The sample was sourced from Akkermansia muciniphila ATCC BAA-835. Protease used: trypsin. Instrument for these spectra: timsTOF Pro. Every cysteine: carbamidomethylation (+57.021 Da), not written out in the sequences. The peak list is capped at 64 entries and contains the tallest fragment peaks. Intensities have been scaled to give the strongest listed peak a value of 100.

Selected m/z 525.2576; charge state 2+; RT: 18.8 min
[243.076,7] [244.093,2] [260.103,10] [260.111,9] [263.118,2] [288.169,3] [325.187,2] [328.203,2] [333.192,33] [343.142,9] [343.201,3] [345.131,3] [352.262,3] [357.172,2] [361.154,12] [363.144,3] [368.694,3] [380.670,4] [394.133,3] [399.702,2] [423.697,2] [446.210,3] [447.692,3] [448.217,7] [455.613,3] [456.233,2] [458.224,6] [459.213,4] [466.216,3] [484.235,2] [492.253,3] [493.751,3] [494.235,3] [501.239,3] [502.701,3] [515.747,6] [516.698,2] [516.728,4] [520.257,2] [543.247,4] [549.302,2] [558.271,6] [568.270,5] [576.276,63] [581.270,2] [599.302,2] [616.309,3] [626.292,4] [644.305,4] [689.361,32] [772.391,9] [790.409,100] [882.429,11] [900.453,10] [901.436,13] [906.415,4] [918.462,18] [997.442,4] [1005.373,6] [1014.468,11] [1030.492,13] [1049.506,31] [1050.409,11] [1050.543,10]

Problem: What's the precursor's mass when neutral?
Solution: 1048.501 Da [(m/z − 1.00728) × 2].

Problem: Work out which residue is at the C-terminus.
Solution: K (lysine).

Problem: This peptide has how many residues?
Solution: It contains 9 residues.

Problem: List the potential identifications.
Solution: {"MQTIGADWK": "99%"}

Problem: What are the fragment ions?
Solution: 243.076 b2-NH3; 244.093 GAD internal; 260.103 b2; 333.192 y2; 343.142 b3-H2O; 361.154 b3; 448.217 y3; 456.233 b4-H2O; 501.239 y4-H2O; 558.271 y5-H2O; 576.276 y5; 689.361 y6; 772.391 y7-H2O; 790.409 y7; 900.453 y8-H2O; 901.436 y8-NH3; 918.462 y8; 1049.506 p

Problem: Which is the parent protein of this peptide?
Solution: Uncharacterized protein (Amuc_0513, B2UNY1), residues 392 to 400.

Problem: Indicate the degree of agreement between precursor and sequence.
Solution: Computed m/z 525.2579, giving -0.5 ppm error.